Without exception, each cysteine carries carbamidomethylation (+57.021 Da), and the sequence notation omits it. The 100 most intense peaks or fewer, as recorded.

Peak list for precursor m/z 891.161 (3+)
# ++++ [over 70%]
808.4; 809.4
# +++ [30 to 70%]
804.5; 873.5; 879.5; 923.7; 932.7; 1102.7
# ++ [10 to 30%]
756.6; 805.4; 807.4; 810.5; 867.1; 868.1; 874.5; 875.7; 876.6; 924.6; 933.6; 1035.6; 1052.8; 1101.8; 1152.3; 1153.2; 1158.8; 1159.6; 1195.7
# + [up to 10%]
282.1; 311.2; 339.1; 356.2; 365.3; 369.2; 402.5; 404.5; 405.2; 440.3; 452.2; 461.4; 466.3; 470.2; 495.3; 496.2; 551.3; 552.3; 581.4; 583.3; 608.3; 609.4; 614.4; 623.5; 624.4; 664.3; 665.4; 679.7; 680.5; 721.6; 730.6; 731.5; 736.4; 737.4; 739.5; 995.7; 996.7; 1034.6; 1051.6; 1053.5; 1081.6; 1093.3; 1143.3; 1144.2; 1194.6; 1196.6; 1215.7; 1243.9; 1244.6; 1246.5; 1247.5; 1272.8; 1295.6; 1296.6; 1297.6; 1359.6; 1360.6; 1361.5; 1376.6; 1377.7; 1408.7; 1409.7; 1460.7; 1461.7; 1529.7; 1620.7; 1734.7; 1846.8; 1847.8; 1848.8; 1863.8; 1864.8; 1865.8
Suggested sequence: QGGLLVNFHPSILTCLLPQLTSPR[Label:13C(6)15N(4)] - 0.98
PTMs: a heavy SILAC label on R24
Monoisotopic mass: 2670.4555 Da
Explained intensity: 45%
Species: Homo sapiens
Measured neutral mass: 2670.461 Da
Residues the ladder does not order: Q1-G2, G3-L4, L5-V6, F8-I12, P18-Q19, P23-R24
Annotation: y(2) (282.1) | b(4)-NH3 (339.1) | b(4) (356.2) | y(3) (369.2) | y(8)++ (461.4) | y(4) (470.2) | b(6)-NH3 (551.3) | b(6)-NH3 13C (552.3) | y(5) (583.3) | b(7)-NH3 (665.4) | b(14)++ (739.5) | y(14)++ or y(21)-H2O+++ (804.5) | y(7) (808.4) | b(16)-H2O++ (867.1) | b(16)++ (875.7) | b(17)-H2O++ (923.7) | b(17)++ (932.7) | y(17)++ (995.7) | y(9) (1034.6) | a(10) (1035.6) | y(18)++ (1052.8) | b(20)++ (1101.8) | b(21)-H2O++ (1143.3) | b(21)++ (1152.3) | y(20)++ (1158.8) | y(10) (1194.6) | b(22)++ (1195.7) | y(22)++ (1243.9) | y(11) (1295.6) | y(12) (1408.7) | y(12) 13C (1409.7) | b(17) (1863.8) | b(17) 13C (1864.8)

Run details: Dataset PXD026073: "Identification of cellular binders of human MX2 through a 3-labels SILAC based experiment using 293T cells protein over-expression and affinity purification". Organism of origin: Homo sapiens. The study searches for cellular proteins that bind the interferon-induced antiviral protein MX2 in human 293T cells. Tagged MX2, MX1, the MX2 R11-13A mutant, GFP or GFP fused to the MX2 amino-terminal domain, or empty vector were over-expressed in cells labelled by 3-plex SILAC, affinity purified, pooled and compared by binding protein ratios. Conditions of this sample: strain: 293T; material: cell lysate; extract: streptavidin affinity purification. Proteins were subjected to digestion with trypsin. What were the spectra measured on? LTQ Orbitrap Velos. Low-resolution MS/MS; allow 0.5 m/z on fragment masses.